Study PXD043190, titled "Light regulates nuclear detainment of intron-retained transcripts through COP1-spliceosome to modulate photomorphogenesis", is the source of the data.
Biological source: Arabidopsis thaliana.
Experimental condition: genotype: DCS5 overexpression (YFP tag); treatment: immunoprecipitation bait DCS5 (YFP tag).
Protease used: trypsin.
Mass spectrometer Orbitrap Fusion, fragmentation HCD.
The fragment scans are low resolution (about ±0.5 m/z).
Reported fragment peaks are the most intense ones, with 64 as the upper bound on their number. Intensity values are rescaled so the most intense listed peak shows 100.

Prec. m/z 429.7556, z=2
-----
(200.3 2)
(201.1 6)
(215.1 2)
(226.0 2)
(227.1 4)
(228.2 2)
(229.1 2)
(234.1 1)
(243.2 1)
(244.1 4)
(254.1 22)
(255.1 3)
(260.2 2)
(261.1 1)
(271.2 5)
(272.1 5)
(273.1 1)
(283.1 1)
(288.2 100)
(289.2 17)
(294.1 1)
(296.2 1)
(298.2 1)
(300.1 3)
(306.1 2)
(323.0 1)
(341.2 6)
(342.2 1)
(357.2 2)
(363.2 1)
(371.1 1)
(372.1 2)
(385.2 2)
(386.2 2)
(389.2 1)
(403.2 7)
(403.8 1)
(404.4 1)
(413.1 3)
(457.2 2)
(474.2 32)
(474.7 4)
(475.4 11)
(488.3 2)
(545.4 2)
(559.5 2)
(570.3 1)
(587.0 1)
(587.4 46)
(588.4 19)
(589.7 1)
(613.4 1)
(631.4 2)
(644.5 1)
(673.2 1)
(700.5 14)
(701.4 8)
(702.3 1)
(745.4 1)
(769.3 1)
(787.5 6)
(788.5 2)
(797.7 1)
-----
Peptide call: ASLIADIR (99%)
Chemical formula: C37H67N11O12
Calculated mass: 857.4971 Da
Explained intensity: 71%
Cleavages seen: 6 of 7
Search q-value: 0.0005
Measured neutral mass: 857.497 Da
Order not fixed by the main ion series: I7-R8
Ions assigned:
-----
(200.3 2) "unassigned"
(201.1 6) "unassigned"
(215.1 2) "unassigned"
(226.0 2) "unassigned"
(227.1 4) "unassigned"
(228.2 2) "unassigned"
(229.1 2) "unassigned"
(234.1 1) "unassigned"
(243.2 1) "unassigned"
(244.1 4) "a3"
(254.1 22) "b3-H2O"
(255.1 3) "unassigned"
(260.2 2) "unassigned"
(261.1 1) "unassigned"
(271.2 5) "y2-NH3"
(272.1 5) "b3"
(273.1 1) "unassigned"
(283.1 1) "unassigned"
(288.2 100) "y2"
(289.2 17) "unassigned"
(294.1 1) "unassigned"
(296.2 1) "unassigned"
(298.2 1) "unassigned"
(300.1 3) "unassigned"
(306.1 2) "unassigned"
(323.0 1) "unassigned"
(341.2 6) "unassigned"
(342.2 1) "unassigned"
(357.2 2) "unassigned"
(363.2 1) "unassigned"
(371.1 1) "unassigned"
(372.1 2) "unassigned"
(385.2 2) "unassigned"
(386.2 2) "y3-NH3"
(389.2 1) "unassigned"
(403.2 7) "y3"
(403.8 1) "unassigned"
(404.4 1) "unassigned"
(413.1 3) "unassigned"
(457.2 2) "unassigned"
(474.2 32) "y4"
(474.7 4) "unassigned"
(475.4 11) "unassigned"
(488.3 2) "unassigned"
(545.4 2) "unassigned"
(559.5 2) "unassigned"
(570.3 1) "unassigned"
(587.0 1) "unassigned"
(587.4 46) "y5"
(588.4 19) "y5 iso1"
(589.7 1) "unassigned"
(613.4 1) "unassigned"
(631.4 2) "unassigned"
(644.5 1) "unassigned"
(673.2 1) "unassigned"
(700.5 14) "y6"
(701.4 8) "y6 iso1"
(702.3 1) "unassigned"
(745.4 1) "unassigned"
(769.3 1) "unassigned"
(787.5 6) "y7"
(788.5 2) "y7 iso1"
(797.7 1) "unassigned"
-----